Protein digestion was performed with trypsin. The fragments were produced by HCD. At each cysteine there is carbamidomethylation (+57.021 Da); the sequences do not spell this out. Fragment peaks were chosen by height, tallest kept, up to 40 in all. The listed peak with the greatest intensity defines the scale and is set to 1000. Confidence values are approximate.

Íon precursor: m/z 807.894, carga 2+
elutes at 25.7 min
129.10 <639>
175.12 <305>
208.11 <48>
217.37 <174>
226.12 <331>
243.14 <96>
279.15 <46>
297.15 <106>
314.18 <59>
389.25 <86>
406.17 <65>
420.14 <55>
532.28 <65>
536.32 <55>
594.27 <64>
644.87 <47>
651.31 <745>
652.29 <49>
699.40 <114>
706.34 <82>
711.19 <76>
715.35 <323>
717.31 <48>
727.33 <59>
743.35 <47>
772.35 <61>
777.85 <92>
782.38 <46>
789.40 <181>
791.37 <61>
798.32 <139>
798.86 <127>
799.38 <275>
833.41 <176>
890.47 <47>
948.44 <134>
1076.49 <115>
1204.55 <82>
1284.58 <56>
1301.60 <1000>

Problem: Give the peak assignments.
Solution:
175.12	y1
389.25	y3
536.32	y4
833.41	y6
948.44	y7
1076.49	y8
1204.55	y9
1301.60	y10
651.31	y10^2
715.35	y11^2
314.18	b3
782.38	b7
594.27	y9-NH3^2
1284.58	y10-NH3
297.15	b3-NH3
799.38	precursor-NH3^2
226.12	internal PQ
243.14	internal NK

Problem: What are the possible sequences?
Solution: ANKPQQDCHFTIR 99%

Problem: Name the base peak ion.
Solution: The m/z 1301.60 peak is y10, meaning the last 10 residues (PQQDCHFTIR), charge 1+.

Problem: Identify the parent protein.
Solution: Mitochondrial intermediate peptidase (Mipep, A6H611), residues 439 to 451.

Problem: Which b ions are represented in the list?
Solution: b3 and b7.